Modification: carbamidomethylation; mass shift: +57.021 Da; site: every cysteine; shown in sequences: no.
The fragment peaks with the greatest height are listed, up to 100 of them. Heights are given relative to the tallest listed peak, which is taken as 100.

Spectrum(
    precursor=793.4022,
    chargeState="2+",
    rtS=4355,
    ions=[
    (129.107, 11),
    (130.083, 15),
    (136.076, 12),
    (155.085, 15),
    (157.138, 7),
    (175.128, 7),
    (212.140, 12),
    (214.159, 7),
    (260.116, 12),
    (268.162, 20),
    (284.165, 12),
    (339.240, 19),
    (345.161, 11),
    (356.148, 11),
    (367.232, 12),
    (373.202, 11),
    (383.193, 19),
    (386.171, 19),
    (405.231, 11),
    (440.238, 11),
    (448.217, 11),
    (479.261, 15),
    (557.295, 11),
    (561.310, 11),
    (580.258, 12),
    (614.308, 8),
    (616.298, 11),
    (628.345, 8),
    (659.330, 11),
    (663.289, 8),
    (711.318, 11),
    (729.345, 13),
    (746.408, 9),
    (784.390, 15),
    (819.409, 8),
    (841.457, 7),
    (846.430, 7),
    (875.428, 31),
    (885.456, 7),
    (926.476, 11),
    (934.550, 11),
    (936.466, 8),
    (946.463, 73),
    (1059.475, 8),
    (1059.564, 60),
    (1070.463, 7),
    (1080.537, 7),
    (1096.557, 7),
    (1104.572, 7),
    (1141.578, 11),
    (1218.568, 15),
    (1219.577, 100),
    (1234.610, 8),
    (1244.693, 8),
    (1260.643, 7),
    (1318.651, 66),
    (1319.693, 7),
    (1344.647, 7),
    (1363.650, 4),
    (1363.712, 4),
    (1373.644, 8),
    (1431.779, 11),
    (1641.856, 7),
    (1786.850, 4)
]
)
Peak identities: y4 (448.217) | y5 (561.310) | y8 (875.428) | y9 (946.463) | y10 (1059.564) | y11 (1219.577) | y12 (1318.651) | b3 (268.162) | b4 (367.232) | y7-17 (729.345) | b9-18 (936.466) | a4 (339.240) | prec-18(2+) (784.390) | internal CIA (345.161) | internal AENA (386.171)
First choice: GPIVCIAENALESGR, probability 0.99
Mods: only the fixed ones; Matched intensity: 50%; Backbone bonds with an ion: 7 of 14; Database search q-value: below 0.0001; Residues the ladder does not order: G1-I3, E8-A10, E12-R15

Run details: The analysed material came from Cyprinus carpio. Experimental condition: material: skin mucus; treatment: Ichthyophthirius multifiliis exposure by cohabitation; time: 1 day post-exposure; group: exposed 1 day. For digestion, trypsin was used. Instrument for these spectra: TripleTOF 5600.